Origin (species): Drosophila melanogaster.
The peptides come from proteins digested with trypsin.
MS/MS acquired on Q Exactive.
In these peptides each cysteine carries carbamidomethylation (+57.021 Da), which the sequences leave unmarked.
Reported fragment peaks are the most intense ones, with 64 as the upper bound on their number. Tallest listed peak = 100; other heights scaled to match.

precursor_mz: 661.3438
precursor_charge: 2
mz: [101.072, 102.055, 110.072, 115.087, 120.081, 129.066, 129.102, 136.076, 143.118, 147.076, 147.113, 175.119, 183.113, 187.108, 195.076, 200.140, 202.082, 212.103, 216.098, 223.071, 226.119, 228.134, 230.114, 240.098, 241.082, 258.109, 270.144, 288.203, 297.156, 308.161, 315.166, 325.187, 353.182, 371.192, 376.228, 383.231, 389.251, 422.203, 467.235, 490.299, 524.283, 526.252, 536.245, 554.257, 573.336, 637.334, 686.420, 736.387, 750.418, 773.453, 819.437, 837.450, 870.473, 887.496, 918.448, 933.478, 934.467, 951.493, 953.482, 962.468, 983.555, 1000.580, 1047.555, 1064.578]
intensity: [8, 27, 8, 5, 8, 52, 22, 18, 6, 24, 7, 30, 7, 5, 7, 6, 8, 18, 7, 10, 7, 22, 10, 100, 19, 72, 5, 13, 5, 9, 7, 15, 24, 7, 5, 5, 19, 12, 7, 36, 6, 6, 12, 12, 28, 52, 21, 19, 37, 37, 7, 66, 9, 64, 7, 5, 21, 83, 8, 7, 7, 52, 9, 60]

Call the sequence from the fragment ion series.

The precursor at m/z 661.3438, charge 2+, has a neutral mass of 1320.673 Da.

y ladder, read from the C-terminal end, beginning with water plus a proton (19.018):
y1 175.119: +156.101 = R
y2 288.203: +113.084 = L/I
y3 389.251: +101.048 = T
y4 490.299: +101.048 = T
y5 637.334: +147.035 = M(+15.99)
y6 750.418: +113.084 = L/I
y7 837.450: +87.032 = S
y8 951.493: +114.043 = N
y9 1064.578: +113.085 = L/I
Between the last y ion and the whole peptide (MH+): 257.10 = possibly A + W, or C(+57.02) + P, or E + Q (order not shown)

b series read N-terminus first; origin at a proton (1.007):
b2 258.109: +257.102 = possibly A + W, or C(+57.02) + P, or E + Q (order not shown)
b3 371.192: +113.083 = L/I

The steps fix (257.102 Da)LNSLM(+15.99)TTLR, where a mass stands for residues that they leave open. Leu and Ile weigh the same, so both are written L.

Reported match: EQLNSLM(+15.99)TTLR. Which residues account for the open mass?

257.102 = EQ (calculated 257.101)
Whole peptide: calculated 1320.671 Da, measured 1320.673.

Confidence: almost certain
Assignments: [(175.119, "y1"), (288.203, "y2"), (389.251, "y3"), (490.299, "y4"), (637.334, "y5"), (750.418, "y6"), (837.450, "y7"), (951.493, "y8"), (1064.578, "y9"), (258.109, "b2"), (371.192, "b3"), (573.336, "y5-CH4SO"), (686.420, "y6-CH4SO"), (773.453, "y7-CH4SO"), (819.437, "y7-H2O"), (887.496, "y8-CH4SO"), (933.478, "y8-H2O"), (934.467, "y8-NH3"), (1000.580, "y9-CH4SO"), (1047.555, "y9-NH3"), (524.283, "y9-NH3++"), (240.098, "b2-H2O"), (241.082, "b2-NH3"), (353.182, "b3-H2O"), (554.257, "b5-H2O"), (102.055, "a1"), (230.114, "a2"), (200.140, "int(LN-CO)"), (202.082, "int(NS)"), (228.134, "int(LN)"), (297.156, "int(LNS-H2O)"), (315.166, "int(LNS)"), (101.072, "imm Q")]